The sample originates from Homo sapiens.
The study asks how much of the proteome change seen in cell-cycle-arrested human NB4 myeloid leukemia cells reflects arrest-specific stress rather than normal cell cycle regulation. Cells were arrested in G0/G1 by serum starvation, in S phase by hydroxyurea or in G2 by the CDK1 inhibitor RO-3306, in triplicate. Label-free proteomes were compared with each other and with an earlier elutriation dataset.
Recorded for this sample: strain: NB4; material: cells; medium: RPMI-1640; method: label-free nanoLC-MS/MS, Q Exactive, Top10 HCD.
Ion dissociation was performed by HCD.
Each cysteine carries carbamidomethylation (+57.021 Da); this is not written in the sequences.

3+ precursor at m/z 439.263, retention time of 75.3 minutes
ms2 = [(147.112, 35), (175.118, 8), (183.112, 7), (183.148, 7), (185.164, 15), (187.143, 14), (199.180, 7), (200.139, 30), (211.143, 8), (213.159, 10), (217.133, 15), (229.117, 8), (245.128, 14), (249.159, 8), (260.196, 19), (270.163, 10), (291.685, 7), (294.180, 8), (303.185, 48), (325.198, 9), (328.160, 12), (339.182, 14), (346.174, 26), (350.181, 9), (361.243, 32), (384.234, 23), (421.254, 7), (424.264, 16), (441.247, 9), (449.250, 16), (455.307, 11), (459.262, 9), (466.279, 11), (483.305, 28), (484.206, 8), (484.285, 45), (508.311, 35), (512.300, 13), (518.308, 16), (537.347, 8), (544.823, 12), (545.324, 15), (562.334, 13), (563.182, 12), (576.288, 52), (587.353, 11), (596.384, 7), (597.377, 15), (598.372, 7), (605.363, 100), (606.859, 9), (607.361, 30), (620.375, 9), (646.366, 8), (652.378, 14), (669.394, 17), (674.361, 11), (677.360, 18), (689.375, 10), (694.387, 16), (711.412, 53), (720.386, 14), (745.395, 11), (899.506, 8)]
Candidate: NIRVLDPFTIK 99%
Modifications: none
Molecular formula: C61H102N16O16
Monoisotopic mass: 1314.7660 Da
Cleavages seen: 9 of 10
Protein match: Transketolase (TKT, P29401)
Residues the ladder does not order: N1-I2
Interpreted peaks:
147.112 y1
260.196 y2
361.243 y3
508.311 y4
605.363 y5
303.185 y5(2+)
720.386 y6
544.823 y9(2+)
384.234 b3
483.305 b4
596.384 b5
711.412 b6
587.353 y5-18
294.180 y5-18(2+)
466.279 b4-17
694.387 b6-17
200.139 a2
455.307 a4
185.164 internal VL-28
213.159 internal VL
217.133 internal PF-28
229.117 internal LD
245.128 internal PF
346.174 internal PFT
459.262 internal PFTI
484.285 internal RVLD
545.324 y9(2+) iso1